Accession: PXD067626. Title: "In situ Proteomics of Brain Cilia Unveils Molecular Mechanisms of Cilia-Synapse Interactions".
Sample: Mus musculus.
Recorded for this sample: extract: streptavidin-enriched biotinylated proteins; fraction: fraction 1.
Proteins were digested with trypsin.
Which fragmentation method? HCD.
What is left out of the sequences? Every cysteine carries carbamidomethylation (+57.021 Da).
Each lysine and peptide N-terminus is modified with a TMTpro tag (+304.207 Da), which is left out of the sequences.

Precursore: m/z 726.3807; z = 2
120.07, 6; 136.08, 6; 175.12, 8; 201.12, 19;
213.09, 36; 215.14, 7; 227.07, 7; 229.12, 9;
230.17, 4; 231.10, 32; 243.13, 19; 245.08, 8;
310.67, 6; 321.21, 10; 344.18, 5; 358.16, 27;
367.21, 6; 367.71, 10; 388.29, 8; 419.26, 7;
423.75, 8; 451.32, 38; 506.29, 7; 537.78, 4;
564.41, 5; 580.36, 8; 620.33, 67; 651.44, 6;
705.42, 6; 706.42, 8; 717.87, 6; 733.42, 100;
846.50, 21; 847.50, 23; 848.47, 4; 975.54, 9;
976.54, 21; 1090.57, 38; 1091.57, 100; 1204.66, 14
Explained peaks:
* 733.42 = b4
* 620.33 = b3
* 1090.57 = b7
* 231.10 = y2-H2O
* 358.16 = internal LED
* 847.50 = b5 M+1
* 846.50 = b5
* 243.13 = internal LE
* 201.12 = internal DL-CO
* 229.12 = internal DL
* 975.54 = b6
* 245.08 = internal ED
* 419.26 = b1
* 227.07 = internal ED-H2O
* 215.14 = internal LE-CO
* 506.29 = b2
* 705.42 = a4
* 717.87 = prec-NH3++
* 120.07 = y1
* 344.18 = y3-H2O
Potential peptides:
#1 NSNILEDLET, probability 99%
Precursor mass error: -0.5 ppm
Explained intensity: 58%
Protein match: Coatomer subunit delta (Arcn1, Q5XJY5)
Location: 73-82
Species: Mus musculus
Order not shown by the fragments: L8-E9